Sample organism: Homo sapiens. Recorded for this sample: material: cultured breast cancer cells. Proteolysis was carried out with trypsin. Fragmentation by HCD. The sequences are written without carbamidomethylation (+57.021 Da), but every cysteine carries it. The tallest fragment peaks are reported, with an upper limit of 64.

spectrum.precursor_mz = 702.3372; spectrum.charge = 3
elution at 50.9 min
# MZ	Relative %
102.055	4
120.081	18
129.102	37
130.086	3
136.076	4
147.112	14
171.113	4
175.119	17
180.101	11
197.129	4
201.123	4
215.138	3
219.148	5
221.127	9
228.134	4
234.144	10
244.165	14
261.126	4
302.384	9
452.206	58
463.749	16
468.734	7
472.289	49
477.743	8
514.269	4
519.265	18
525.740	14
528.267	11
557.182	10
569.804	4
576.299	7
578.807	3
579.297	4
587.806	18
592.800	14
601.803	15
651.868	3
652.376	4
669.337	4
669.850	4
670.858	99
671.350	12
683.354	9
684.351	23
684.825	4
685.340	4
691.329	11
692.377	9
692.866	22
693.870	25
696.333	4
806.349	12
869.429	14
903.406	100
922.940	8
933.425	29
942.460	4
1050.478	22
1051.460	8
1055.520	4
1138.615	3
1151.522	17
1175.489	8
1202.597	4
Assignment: IM[+15.9949]NHKNSLTFPDDNDISK (confidence 99%)
Modified residues: oxidation on M2 | Formula: C89H141N25O32S | Monoisotopic mass: 2103.9895 Da | Mass error: +0.1 ppm | Intensity explained: 49% | Bonds covered: 9 of 17 | Protein: Rho-associated protein kinase 1 (ROCK1, Q13464) | Location: 290-307 | Taxon: Homo sapiens
Ions assigned: 120.081 = F immonium | 129.102 = y1-H2O | 130.086 = y1-NH3 | 147.112 = y1 | 197.129 = b2-CH4SO | 201.123 = internal-SL | 215.138 = internal-LT | 234.144 = y2 | 261.126 = b2 | 452.206 = y8²⁺ | 468.734 = b8-H2O²⁺ | 477.743 = b8²⁺ | 519.265 = b9-H2O²⁺ | 525.740 = y9²⁺ | 528.267 = b9²⁺ | 557.182 = internal-PDDND | 576.299 = y5 | 592.800 = b10-H2O²⁺ | 601.803 = b10²⁺ | 691.329 = y6 | 696.333 = precursor-H2O³⁺ | 806.349 = y7 | 903.406 = y8 | 922.940 = y16²⁺ | 1050.478 = y9 | 1055.520 = b9 | 1151.522 = y10 | 1202.597 = b10